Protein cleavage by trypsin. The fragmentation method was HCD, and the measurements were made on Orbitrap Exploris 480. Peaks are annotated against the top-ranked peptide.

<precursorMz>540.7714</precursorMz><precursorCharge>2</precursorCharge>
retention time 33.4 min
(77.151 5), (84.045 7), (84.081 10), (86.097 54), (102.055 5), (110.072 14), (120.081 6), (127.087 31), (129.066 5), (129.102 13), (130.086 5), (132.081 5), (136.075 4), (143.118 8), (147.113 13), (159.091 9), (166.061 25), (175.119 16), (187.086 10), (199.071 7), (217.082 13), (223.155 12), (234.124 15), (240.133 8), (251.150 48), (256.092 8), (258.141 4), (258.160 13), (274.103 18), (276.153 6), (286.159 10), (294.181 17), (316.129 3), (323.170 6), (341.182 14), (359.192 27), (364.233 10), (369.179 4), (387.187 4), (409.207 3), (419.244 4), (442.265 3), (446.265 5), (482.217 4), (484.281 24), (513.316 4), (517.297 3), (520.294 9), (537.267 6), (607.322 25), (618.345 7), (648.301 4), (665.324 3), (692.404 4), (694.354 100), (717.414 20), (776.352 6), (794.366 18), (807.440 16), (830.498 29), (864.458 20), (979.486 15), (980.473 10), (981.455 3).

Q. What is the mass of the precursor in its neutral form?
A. M = (m/z − 1.00728) × 2 = 1079.528 Da.

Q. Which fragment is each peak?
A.
86.097,imm L/I
175.119,y1+
199.071,b2-H2O+
217.082,b2+
256.092,b3-H2O+
274.103,b3+
359.192,a4+
369.179,b4-H2O+
387.187,b4+
419.244,y3+
520.294,y4+
607.322,y5+
694.354,y6+
807.440,y7+
864.458,y8+
979.486,y9+

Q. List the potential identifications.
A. TN(deam)GISSTMIR
Reliability: 99%

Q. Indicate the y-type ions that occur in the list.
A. y1, y3, y4, y5, y6, y7, y8 and y9.

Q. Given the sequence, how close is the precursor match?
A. The error is +0.1 ppm, given a calculated m/z of 540.7713.

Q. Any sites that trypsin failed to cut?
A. Zero missed sites.